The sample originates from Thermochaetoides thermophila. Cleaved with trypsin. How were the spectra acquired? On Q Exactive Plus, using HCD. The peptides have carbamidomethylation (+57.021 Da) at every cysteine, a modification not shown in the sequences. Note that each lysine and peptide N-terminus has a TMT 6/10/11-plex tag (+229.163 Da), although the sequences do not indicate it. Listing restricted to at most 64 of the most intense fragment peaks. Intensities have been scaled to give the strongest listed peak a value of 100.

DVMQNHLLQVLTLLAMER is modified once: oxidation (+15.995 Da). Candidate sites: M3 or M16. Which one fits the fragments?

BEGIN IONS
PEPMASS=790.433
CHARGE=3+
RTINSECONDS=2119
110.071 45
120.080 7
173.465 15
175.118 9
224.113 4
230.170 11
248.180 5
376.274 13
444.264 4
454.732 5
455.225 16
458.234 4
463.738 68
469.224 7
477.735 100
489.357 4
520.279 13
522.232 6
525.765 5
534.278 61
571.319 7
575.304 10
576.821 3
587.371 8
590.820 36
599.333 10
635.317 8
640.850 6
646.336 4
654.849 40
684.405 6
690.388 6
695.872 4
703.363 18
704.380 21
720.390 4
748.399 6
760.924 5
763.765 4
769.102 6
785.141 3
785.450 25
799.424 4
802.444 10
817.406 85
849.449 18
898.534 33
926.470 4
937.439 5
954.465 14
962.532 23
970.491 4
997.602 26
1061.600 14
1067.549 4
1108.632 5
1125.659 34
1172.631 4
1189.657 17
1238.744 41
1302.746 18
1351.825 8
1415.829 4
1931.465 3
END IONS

site: M16 | peptide: DVMQNHLLQVLTLLAM[Oxidation]ER. Checked against b6++ at 477.735, b7++ at 534.278 and b5 at 817.406: M16 fits, no fit for M3.

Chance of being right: 99%
Annotation: {"477.735": "b6++", "817.406": "b5", "534.278": "b7++", "110.071": "imm. H", "1238.744": "y11-CH4SO", "654.849": "b9++", "590.820": "b8++", "1125.659": "y10-CH4SO", "898.534": "y8-CH4SO", "997.602": "y9-CH4SO", "785.450": "y7-CH4SO", "962.532": "y8", "704.380": "b10++", "703.363": "b4", "849.449": "y7", "1302.746": "y11", "1189.657": "y10", "1061.600": "y9", "954.465": "b6", "230.170": "whole tag", "575.304": "b3", "802.444": "b12-H2O++", "175.118": "y1", "1351.825": "y12-CH4SO", "635.317": "y5", "469.224": "b6-NH3++", "571.319": "y5-CH4SO", "769.102": "prec-CH4SO+++", "684.405": "y6-CH4SO", "748.399": "y6", "522.232": "y4", "525.765": "b7-NH3++", "937.439": "b6-NH3", "760.924": "b11++", "444.264": "b2", "926.470": "a6", "1067.549": "b7", "1172.631": "y10-NH3", "646.336": "b9-NH3++", "1415.829": "y12", "458.234": "y4-CH4SO", "695.872": "b10-NH3++"}